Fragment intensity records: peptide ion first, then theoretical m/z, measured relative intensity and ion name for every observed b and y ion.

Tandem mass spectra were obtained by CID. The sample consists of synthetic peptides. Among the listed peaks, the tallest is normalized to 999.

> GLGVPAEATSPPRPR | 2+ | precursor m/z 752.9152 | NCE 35
```text
#1 228.134: 54 <b3>
#2 272.172: 83 <y2>
#3 327.203: 39 <b4>
#4 424.255: 35 <b5>
#5 428.273: 31 <y3>
#6 441.251: 197 <y8 2+>
#7 495.293: 34 <b6>
#8 505.773: 39 <y9 2+>
#9 525.326: 65 <y4>
#10 541.291: 37 <y10 2+>
#11 589.817: 999 <y11 2+>
#12 617.333: 43 <b13 2+>
#13 622.378: 327 <y5>
#14 624.335: 127 <b7>
#15 639.352: 123 <y12 2+>
#16 665.859: 36 <b14 2+>
#17 667.862: 182 <y13 2+>
#18 695.372: 82 <b8>
#19 709.410: 237 <y6>
#20 724.404: 39 <y14 2+>
#21 796.420: 17 <b9>
#22 810.458: 87 <y7>
#23 881.495: 282 <y8>
#24 883.452: 40 <b10>
#25 980.505: 8 <b11>
#26 1010.538: 32 <y9>
#27 1077.557: 11 <b12>
#28 1081.575: 33 <y10>
#29 1178.628: 456 <y11>
#30 1233.659: 109 <b13>
#31 1277.696: 15 <y12>
#32 1330.711: 49 <b14>
#33 1334.718: 8 <y13>
#34 1447.802: 1 <y14>
```

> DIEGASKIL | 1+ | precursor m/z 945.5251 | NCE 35
```text
#1 358.161: 7 <b3>
#2 373.281: 45 <y3>
#3 415.182: 20 <b4>
#4 460.313: 41 <y4>
#5 486.219: 122 <b5>
#6 531.350: 8 <y5>
#7 573.251: 164 <b6>
#8 588.372: 73 <y6>
#9 701.346: 159 <b7>
#10 717.414: 49 <y7>
#11 814.430: 999 <b8>
#12 830.498: 90 <y8>
```

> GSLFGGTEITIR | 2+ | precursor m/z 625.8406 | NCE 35
```text
#1 258.145: 69 <b3>
#2 288.203: 70 <y2>
#3 389.251: 294 <y3>
#4 395.227: 18 <y7 2+>
#5 405.213: 155 <b4>
#6 423.738: 8 <y8 2+>
#7 462.235: 144 <b5>
#8 502.335: 173 <y4>
#9 519.256: 49 <b6>
#10 553.814: 244 <y10 2+>
#11 597.330: 61 <y11 2+>
#12 620.304: 5 <b7>
#13 631.377: 89 <y5>
#14 732.425: 168 <y6>
#15 749.346: 72 <b8>
#16 789.446: 397 <y7>
#17 846.468: 999 <y8>
#18 862.430: 142 <b9>
#19 963.478: 68 <b10>
#20 993.536: 391 <y9>
#21 1076.562: 66 <b11>
#22 1106.620: 12 <y10>
```

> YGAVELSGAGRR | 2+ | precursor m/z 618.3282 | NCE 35
```text
#1 175.119: 86 <y1>
#2 221.092: 737 <b2>
#3 292.129: 999 <b3>
#4 302.170: 46 <y6 2+>
#5 331.220: 34 <y2>
#6 358.712: 772 <y7 2+>
#7 388.242: 126 <y3>
#8 391.198: 163 <b4>
#9 423.233: 175 <y8 2+>
#10 459.279: 142 <y4>
#11 472.767: 363 <y9 2+>
#12 508.286: 447 <y10 2+>
#13 516.300: 350 <y5>
#14 520.240: 255 <b5>
#15 531.272: 60 <b11 2+>
#16 536.797: 389 <y11 2+>
#17 603.332: 632 <y6>
#18 633.324: 74 <b6>
#19 716.416: 671 <y7>
#20 720.356: 46 <b7>
#21 777.378: 26 <b8>
#22 845.459: 290 <y8>
#23 848.415: 49 <b9>
#24 905.436: 17 <b10>
#25 944.527: 45 <y9>
#26 1015.564: 14 <y10>
#27 1061.537: 906 <b11>
#28 1072.586: 13 <y11>
```

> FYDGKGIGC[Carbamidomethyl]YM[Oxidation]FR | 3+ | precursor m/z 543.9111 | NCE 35
```text
#1 175.119: 48 <y1>
#2 235.115: 4 <y3 2+>
#3 306.145: 1 <b5 2+>
#4 311.139: 166 <b2>
#5 316.647: 15 <y4 2+>
#6 322.187: 17 <y2>
#7 391.198: 9 <b7 2+>
#8 396.662: 22 <y5 2+>
#9 419.708: 5 <b8 2+>
#10 425.173: 46 <y6 2+>
#11 426.166: 34 <b3>
#12 469.223: 35 <y3>
#13 481.715: 10 <y7 2+>
#14 483.187: 12 <b4>
#15 499.724: 14 <b9 2+>
#16 510.225: 20 <y8 2+>
#17 574.273: 9 <y9 2+>
#18 581.255: 8 <b10 2+>
#19 602.784: 123 <y10 2+>
#20 611.282: 9 <b5>
#21 632.286: 48 <y4>
#22 660.297: 999 <y11 2+>
#23 668.304: 7 <b6>
#24 728.307: 11 <b12 2+>
#25 741.829: 287 <y12 2+>
#26 781.388: 25 <b7>
#27 792.317: 7 <y5>
#28 838.409: 14 <b8>
#29 849.338: 31 <y6>
#30 962.422: 1 <y7>
#31 998.440: 4 <b9>
#32 1019.444: 13 <y8>
#33 1161.503: 1 <b10>
#34 1308.539: 1 <b11>
```

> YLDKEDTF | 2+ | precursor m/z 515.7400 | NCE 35
```text
#1 166.086: 121 <y1>
#2 267.134: 56 <y2>
#3 277.155: 310 <b2>
#4 320.153: 8 <y5 2+>
#5 325.163: 1 <b5 2+>
#6 382.161: 12 <y3>
#7 392.182: 43 <b3>
#8 433.201: 119 <b7 2+>
#9 434.208: 46 <y7 2+>
#10 520.277: 4 <b4>
#11 639.298: 69 <y5>
#12 649.319: 17 <b5>
#13 754.325: 999 <y6>
#14 764.346: 95 <b6>
#15 865.394: 262 <b7>
#16 867.409: 53 <y7>
```